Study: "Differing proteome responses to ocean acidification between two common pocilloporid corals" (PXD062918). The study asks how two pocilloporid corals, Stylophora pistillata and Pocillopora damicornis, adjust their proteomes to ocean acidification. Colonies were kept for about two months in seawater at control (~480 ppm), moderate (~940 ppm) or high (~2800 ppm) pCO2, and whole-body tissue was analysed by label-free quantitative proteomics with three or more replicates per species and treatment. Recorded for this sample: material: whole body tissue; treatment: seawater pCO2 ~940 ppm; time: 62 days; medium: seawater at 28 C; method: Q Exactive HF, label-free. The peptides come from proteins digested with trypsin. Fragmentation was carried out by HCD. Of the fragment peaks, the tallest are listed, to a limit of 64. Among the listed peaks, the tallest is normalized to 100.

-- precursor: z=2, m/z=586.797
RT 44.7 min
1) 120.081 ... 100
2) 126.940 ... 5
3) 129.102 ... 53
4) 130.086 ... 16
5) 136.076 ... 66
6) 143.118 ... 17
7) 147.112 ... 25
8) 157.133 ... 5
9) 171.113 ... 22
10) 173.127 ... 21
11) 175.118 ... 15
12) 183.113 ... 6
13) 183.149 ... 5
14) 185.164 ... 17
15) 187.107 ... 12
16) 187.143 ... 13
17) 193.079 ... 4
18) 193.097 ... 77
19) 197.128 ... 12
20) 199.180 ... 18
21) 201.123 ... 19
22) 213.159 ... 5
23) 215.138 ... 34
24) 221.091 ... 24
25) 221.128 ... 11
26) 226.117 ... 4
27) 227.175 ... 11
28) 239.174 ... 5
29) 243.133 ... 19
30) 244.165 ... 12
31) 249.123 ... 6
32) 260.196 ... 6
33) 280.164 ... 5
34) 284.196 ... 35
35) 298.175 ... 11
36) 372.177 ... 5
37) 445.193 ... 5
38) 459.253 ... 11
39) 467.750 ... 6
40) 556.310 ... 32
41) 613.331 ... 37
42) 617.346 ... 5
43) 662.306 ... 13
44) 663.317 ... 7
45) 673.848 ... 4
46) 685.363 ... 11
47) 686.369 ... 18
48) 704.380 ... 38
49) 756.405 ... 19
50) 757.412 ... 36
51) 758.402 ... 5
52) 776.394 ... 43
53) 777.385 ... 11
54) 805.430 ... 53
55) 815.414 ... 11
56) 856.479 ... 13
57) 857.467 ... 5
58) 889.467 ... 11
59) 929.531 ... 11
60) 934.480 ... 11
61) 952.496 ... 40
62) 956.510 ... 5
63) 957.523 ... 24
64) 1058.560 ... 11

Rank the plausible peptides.
- GYFTSDELLK [high, 99%]

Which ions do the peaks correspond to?
120.081 -> F immonium; 129.102 -> y1-H2O; 130.086 -> y1-NH3; 136.076 -> Y immonium; 147.112 -> y1; 193.097 -> a2; 221.091 -> b2; 260.196 -> y2; 445.193 -> int SDEL; 467.750 -> y8-H2O^2; 617.346 -> y5; 686.369 -> y6-H2O; 704.380 -> y6; 805.430 -> y7; 934.480 -> y8-H2O; 952.496 -> y8

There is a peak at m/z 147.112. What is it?
The annotation at m/z 147.112 is y1, which stands for the last residue (K), charge 1+.